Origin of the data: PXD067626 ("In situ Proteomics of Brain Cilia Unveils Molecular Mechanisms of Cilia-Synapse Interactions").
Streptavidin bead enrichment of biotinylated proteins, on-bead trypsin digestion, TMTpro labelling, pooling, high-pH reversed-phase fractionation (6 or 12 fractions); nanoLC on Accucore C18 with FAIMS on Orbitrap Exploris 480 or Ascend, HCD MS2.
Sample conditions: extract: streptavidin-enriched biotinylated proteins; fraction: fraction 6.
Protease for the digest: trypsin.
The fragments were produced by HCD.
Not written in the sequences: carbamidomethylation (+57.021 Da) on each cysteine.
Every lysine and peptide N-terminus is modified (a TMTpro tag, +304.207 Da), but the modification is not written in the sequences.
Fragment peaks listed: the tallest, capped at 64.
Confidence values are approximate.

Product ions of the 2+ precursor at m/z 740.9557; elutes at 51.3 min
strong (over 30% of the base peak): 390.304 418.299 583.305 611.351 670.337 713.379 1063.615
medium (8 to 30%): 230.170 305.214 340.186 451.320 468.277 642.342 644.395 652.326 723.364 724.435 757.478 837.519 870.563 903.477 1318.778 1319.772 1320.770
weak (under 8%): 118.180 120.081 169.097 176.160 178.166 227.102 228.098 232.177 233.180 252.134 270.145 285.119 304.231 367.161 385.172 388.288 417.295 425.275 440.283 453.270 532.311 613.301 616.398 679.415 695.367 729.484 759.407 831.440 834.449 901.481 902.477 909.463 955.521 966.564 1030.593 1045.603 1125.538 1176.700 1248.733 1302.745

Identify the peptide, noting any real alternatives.
LPELLCK 99%

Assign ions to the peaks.
227.102 int. PE | 305.214 tag ion | 340.186 int. PEL | 390.304 a1 | 418.299 b1 | 451.320 y1 | 453.270 int. PELL | 532.311 y6^2+ | 611.351 y2 | 613.301 int. PELLC | 616.398 a3 | 644.395 b3 | 724.435 y3 | 729.484 a4 | 757.478 b4 | 837.519 y4 | 870.563 b5 | 966.564 y5 | 1030.593 b6 | 1045.603 y6-H2O | 1063.615 y6

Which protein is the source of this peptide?
Acetyl-CoA carboxylase 2 (Acacb, E9Q4Z2), residues 350 to 356.